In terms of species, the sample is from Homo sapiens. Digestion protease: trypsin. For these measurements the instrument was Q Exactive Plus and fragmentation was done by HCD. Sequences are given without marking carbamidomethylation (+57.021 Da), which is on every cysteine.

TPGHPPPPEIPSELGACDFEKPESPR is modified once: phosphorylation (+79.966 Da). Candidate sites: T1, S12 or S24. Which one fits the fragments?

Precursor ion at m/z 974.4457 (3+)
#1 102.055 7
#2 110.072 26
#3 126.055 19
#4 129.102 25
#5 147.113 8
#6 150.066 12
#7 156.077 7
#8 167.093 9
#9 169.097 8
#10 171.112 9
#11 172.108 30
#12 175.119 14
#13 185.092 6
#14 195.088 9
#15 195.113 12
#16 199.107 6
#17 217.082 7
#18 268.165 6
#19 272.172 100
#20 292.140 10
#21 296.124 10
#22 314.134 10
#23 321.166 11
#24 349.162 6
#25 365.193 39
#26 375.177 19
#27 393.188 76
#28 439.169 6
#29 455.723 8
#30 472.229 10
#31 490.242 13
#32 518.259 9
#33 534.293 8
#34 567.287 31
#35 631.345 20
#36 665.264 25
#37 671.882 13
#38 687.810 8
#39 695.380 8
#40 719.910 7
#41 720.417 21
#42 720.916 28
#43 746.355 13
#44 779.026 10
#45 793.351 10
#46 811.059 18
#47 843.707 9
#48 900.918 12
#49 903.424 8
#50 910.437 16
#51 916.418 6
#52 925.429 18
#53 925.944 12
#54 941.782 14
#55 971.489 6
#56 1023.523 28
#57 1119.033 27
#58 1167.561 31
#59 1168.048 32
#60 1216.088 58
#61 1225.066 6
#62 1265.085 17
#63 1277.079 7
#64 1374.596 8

The assignment to S24 agrees with y3 at 439.169, y5 at 665.264 and y6 at 793.351, while the assignment to S12 does not. S24, not T1, is consistent with b4 at 393.188, y5 at 665.264 and b10 at 1023.523. S24 carries the modification: TPGHPPPPEIPSELGACDFEKPES[Phospho]PR.

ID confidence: high, 99%
Ions assigned: immonium E 102.055, immonium H 110.072, int GH-CO 167.093, a2 171.112, y1 175.119, int PS 185.092, int GH 195.088, int PP 195.113, b2 199.107, int SE 217.082, y2 272.172, int PGH 292.140, int PSE-H2O 296.124, int PSE 314.134, a4 365.193, b4-H2O 375.177, b4 393.188, y3 439.169, b9^2+ 455.723, b5-H2O 472.229, b5 490.242, int PPPPE 518.259, int PPPEI 534.293, y5-H3PO4 567.287, int PPPPEI 631.345, y5 665.264, y12-H3PO4^2+ 687.810, y6-H3PO4 695.380, y6 793.351, y16-H3PO4^2+ 900.918, b9 910.437, p-H3PO4^3+ 941.782, y8-H3PO4 971.489, b10 1023.523, y20-H3PO4^2+ 1119.033, y21-H3PO4^2+ 1167.561, y22-H3PO4^2+ 1216.088, y12-H3PO4 1374.596